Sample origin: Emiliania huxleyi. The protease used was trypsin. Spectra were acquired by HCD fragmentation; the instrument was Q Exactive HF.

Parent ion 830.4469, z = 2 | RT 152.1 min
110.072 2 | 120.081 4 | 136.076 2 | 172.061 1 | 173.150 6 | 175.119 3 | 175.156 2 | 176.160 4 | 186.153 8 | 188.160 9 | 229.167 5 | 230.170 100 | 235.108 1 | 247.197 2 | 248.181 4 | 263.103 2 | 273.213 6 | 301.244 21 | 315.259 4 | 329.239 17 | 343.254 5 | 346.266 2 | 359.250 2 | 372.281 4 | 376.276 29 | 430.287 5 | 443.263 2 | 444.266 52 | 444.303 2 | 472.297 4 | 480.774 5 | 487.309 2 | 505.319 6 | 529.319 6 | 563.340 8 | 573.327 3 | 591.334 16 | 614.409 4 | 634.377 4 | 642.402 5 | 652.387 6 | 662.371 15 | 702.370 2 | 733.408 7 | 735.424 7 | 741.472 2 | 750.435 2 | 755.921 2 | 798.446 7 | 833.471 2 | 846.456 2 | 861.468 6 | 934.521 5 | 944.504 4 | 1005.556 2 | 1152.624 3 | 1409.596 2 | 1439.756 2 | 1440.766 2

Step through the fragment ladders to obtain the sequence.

The precursor has m/z 830.4469 and charge 2+, which gives a neutral mass of 1658.879 Da.

Beginning at water plus a proton (19.018), read the y ions from the C-terminus:
y1 376.276: +357.258 = K(+229.16)
y2 505.319: +129.043 = E
y3 652.387: +147.068 = F
Difference between MH+ and the last y ion: 1007.50 = a gap (residues unknown)

Here is the b series, read from the N-terminus and starting from a proton (1.007):
b1 329.239: +328.232 = V with the terminal +229.16
b2 444.266: +115.027 = D
b3 591.334: +147.068 = F
b4 662.371: +71.037 = A
b5 733.408: +71.037 = A
b6 861.468: +128.060 = Q

Joining the ladders at b 861.468 and y 652.387: 147.04 = M(+15.99)

The matching sequence is [TMT6plex]-VDFAAQM[Oxidation]FEK[TMT6plex], which has a calculated mass of 1658.874 Da.

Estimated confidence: 99%
Peak labels: 120.081 [imm. F]; 230.170 [intact tag]; 235.108 [int. DF-CO]; 263.103 [int. DF]; 301.244 [a1]; 329.239 [b1]; 359.250 [y1-NH3]; 376.276 [y1]; 444.266 [b2]; 487.309 [y2-H2O]; 505.319 [y2]; 563.340 [a3]; 573.327 [b3-H2O]; 591.334 [b3]; 634.377 [y3-H2O]; 652.387 [y3]; 662.371 [b4]; 733.408 [b5]; 735.424 [y4-CH4SO]; 798.446 [parent-CH4SO++]; 833.471 [a6]; 861.468 [b6]; 934.521 [y6-CH4SO]; 944.504 [b7-CH4SO]; 1005.556 [y7-CH4SO]; 1152.624 [y8-CH4SO]